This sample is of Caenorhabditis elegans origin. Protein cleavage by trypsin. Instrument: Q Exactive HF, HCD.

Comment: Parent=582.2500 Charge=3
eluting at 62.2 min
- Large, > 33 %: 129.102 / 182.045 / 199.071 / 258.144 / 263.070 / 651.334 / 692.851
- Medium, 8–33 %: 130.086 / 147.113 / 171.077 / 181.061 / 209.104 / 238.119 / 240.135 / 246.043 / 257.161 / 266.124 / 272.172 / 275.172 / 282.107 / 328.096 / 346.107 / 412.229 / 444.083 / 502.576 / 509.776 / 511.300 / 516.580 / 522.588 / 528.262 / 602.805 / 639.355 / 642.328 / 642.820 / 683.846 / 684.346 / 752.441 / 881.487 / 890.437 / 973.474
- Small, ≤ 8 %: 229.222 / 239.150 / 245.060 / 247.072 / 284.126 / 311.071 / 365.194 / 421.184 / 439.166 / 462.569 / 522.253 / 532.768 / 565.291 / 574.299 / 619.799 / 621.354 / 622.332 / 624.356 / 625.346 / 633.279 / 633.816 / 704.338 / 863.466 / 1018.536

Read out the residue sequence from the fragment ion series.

Precursor (3+) at m/z 582.2500: neutral mass 1743.728 Da.

Reading from the C-terminal end, the y series starts at water plus a proton (19.018):
y1 147.113: +128.095 = K
y2 275.172: +128.059 = Q
y3 412.229: +137.057 = H
y4 511.300: +99.071 = V
y5 639.355: +128.055 = Q
y6 752.441: +113.086 = L/I
y7 881.487: +129.046 = E
y8 1018.536: +137.049 = H
From the end of the y ladder to the whole peptide (MH+): 726.20 = a gap, left open

From the N-terminus, the b series, with one proton (1.007) as its origin:
b2 263.070: +262.063 = tentatively D + M(+15.99), or M + M, order unknown
b3 444.083: +181.013 = T(+79.97)

Across the two ladders, b 444.083 to the complement of y 1018.536: 283.12 = tentatively P + W, order unknown

The steps fix (262.063 Da)T(ph)(283.12 Da)HELQVHQK, where a mass stands for residues that they leave open. Any L could be I.

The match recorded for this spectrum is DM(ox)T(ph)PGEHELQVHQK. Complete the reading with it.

The gap of 262.063 is DM(ox), calculated 262.062.
The gap of 283.12 is PGE, calculated 283.117.
Peptide mass: 1743.729 Da (calculated).

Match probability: 0.99
What each peak is:
m/z 147.113: y1
m/z 275.172: y2
m/z 412.229: y3
m/z 511.300: y4
m/z 639.355: y5
m/z 752.441: y6
m/z 881.487: y7
m/z 1018.536: y8
m/z 509.776: y8^2+
m/z 574.299: y9^2+
m/z 602.805: y10^2+
m/z 651.334: y11^2+
m/z 263.070: b2
m/z 444.083: b3
m/z 129.102: y1-18
m/z 130.086: y1-17
m/z 257.161: y2-18
m/z 258.144: y2-17
m/z 622.332: y5-17
m/z 863.466: y7-18
m/z 565.291: y9-18^2+
m/z 642.328: y11-18^2+
m/z 642.820: y11-17^2+
m/z 692.851: y12-98^2+
m/z 199.071: b2-64
m/z 245.060: b2-18
m/z 346.107: b3-98
m/z 266.124: int(HQ)
m/z 284.126: int(PGE)
m/z 365.194: int(QVH)
m/z 421.184: int(PGEH)